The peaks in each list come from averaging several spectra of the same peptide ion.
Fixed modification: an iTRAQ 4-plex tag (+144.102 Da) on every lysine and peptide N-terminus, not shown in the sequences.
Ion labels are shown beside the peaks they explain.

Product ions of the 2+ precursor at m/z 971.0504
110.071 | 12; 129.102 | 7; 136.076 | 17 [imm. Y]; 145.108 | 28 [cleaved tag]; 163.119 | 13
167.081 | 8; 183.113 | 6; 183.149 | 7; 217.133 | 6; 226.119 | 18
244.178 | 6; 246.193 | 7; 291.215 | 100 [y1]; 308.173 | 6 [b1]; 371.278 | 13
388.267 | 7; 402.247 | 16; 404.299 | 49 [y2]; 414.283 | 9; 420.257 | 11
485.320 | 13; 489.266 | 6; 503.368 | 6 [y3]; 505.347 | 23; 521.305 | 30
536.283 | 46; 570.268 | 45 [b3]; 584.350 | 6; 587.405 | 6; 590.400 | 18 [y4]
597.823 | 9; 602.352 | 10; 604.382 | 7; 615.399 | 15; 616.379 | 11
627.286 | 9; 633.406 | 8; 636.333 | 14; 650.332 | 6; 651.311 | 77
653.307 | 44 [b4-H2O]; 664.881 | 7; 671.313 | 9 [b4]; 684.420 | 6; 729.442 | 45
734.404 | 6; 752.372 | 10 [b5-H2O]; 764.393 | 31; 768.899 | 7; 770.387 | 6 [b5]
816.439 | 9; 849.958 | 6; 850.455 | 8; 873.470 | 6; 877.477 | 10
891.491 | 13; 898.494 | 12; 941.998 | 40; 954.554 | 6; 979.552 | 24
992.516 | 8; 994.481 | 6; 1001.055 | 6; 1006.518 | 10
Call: YFDTVPIGNSISVLK
Estimated confidence: 99%
Molecular formula: C85[13C]6H145N19[15N]2O25 | Calculated mass: 1940.0862 Da | Share of listed intensity explained: 32% | Order not shown by the fragments: F2-D3, P6-I11

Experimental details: Material from Plasmodium falciparum was analysed. Dissociation method: HCD.